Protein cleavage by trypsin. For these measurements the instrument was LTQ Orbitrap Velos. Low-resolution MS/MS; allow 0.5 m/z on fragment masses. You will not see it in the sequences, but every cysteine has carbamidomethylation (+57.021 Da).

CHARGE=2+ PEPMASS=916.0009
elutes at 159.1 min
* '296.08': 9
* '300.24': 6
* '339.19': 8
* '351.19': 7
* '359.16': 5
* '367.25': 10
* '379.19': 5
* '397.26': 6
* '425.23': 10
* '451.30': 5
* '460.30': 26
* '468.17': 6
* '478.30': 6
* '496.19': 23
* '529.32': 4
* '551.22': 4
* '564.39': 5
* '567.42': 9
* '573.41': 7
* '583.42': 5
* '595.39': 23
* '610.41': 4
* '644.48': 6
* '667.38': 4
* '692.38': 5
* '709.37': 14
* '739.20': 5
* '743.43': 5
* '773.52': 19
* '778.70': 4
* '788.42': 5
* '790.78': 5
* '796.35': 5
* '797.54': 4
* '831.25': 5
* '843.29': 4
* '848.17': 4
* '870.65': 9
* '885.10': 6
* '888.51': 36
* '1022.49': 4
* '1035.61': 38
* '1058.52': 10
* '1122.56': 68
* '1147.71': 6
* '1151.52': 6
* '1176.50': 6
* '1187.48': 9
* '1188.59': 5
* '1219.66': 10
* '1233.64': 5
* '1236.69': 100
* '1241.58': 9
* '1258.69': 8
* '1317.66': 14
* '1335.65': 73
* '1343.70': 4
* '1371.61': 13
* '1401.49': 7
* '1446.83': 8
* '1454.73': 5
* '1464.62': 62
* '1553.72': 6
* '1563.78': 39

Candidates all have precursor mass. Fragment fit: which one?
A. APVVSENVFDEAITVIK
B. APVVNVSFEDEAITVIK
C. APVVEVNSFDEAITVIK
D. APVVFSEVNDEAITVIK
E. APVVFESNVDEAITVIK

Answer: C (APVVEVNSFDEAITVIK).

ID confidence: 0.99
What each peak is: {"1236.69": "y11", "1335.65": "y12", "1122.56": "y10", "1464.62": "y13", "1563.78": "y14", "1035.61": "y9", "888.51": "y8", "460.30": "y4", "496.19": "b5", "595.39": "b6", "773.52": "y7", "709.37": "b7", "1317.66": "y12-18", "1371.61": "b13", "367.25": "b4", "1058.52": "b10", "1219.66": "y11-17", "567.42": "a6", "1187.48": "b11", "1241.58": "b12-17", "1446.83": "y13-18", "1258.69": "b12", "339.19": "a4", "573.41": "y5", "468.17": "a5", "644.48": "y6", "478.30": "b5-18", "1553.72": "b15-18", "1188.59": "b11 13C", "796.35": "b8", "692.38": "b7-17", "1454.73": "b14-18", "359.16": "y3", "1343.70": "a13"}